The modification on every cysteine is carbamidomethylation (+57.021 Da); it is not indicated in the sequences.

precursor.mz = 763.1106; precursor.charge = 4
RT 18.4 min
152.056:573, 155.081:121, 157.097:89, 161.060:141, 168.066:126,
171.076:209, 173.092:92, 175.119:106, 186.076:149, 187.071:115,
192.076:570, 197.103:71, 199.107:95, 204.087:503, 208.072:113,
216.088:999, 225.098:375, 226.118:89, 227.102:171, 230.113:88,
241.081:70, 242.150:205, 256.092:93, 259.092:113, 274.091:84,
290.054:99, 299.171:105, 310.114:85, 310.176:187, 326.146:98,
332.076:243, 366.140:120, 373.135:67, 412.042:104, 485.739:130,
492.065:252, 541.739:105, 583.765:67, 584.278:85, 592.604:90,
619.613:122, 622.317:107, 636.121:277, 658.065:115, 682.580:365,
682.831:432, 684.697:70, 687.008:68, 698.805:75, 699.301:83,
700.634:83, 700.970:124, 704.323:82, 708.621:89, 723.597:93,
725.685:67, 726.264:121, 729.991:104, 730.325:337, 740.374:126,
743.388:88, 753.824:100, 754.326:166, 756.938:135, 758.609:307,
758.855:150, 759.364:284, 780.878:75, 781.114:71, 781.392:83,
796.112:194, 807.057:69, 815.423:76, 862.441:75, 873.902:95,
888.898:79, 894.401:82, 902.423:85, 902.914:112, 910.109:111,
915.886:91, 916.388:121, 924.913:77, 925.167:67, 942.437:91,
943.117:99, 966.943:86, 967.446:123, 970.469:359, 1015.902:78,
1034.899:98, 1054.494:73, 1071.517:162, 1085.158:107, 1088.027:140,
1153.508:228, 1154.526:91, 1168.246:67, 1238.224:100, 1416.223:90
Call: SHTSSTHHPEVTSTSTTSITPNHTSTGTR
ID confidence: fairly confident
Modified residues: none
Elemental formula: C123H197N41O50
Theoretical neutral mass: 3048.4133 Da
Bond coverage: 9 of 28
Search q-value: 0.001
Cleavage: one end was not made by the enzyme
Annotation:
m/z 175.119: y1
m/z 622.317: y6
m/z 759.364: y7
m/z 970.469: y9
m/z 485.739: y9 2+
m/z 1071.517: y10
m/z 780.878: y15 2+
m/z 1088.027: y21 2+
m/z 725.685: y21 3+
m/z 942.437: y27 3+
m/z 225.098: b2
m/z 326.146: b3
m/z 1054.494: y10-NH3
m/z 197.103: a2
m/z 758.609: parent-H2O 4+
m/z 758.855: parent-NH3 4+

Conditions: The proteins underwent trypsin digestion. Fragmentation used: HCD.